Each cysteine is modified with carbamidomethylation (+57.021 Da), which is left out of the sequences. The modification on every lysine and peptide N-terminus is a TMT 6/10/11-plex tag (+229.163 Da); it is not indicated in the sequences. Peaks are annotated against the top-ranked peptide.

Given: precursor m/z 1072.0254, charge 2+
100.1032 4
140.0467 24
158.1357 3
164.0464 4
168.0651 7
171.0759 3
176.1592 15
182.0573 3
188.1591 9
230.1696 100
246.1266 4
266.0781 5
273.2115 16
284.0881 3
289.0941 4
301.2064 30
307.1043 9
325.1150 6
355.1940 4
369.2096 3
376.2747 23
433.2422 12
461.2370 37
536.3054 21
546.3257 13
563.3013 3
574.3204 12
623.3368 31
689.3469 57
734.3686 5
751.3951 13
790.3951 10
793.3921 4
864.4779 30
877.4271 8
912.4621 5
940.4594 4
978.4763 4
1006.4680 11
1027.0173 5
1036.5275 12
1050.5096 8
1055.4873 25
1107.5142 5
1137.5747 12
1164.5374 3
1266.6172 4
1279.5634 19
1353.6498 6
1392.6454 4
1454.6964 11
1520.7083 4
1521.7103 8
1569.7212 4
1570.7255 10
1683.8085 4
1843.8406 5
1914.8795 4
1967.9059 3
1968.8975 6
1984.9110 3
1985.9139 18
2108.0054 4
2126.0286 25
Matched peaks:
* 376.27 = y1 +K
* 536.31 = y2 +C
* 623.34 = y3 +S
* 751.40 = y4 +Q
* 864.48 = y5 +L
* 1036.53 = y7 +GD
* 1137.57 = y8 +T
* 1266.62 = y9 +E
* 1353.65 = y10 +S
* 1454.70 = y11 +T
* 1569.72 = y12 +D
* 301.21 = b1 +A
* 461.24 = b2 +C
* 574.32 = b3 +I
* 689.35 = b4 +D
* 790.40 = b5 +T
* 877.43 = b6 +S
* 1006.47 = b7 +E
* 1107.51 = b8 +T
* 1164.54 = b9 +G
* 1279.56 = b10 +D
* 1392.65 = b11 +L
* 1520.71 = b12 +Q
* 734.37 = y4-NH3
* 273.21 = a1
* 433.24 = a2
* 546.33 = a3
* 978.48 = a7
* 230.17 = cleaved tag
Proposed sequence: ACIDTSETGDLQSCK
Probability correct: 0.99
Share of listed intensity explained: 67%; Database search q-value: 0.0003; Order taken from the database: none

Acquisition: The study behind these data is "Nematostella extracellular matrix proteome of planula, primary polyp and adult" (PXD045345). Sampled organism(s): Nematostella vectensis. Recorded for this sample: material: decellularized mesoglea (extracellular matrix). The sample was digested using trypsin. Data acquired on Q Exactive.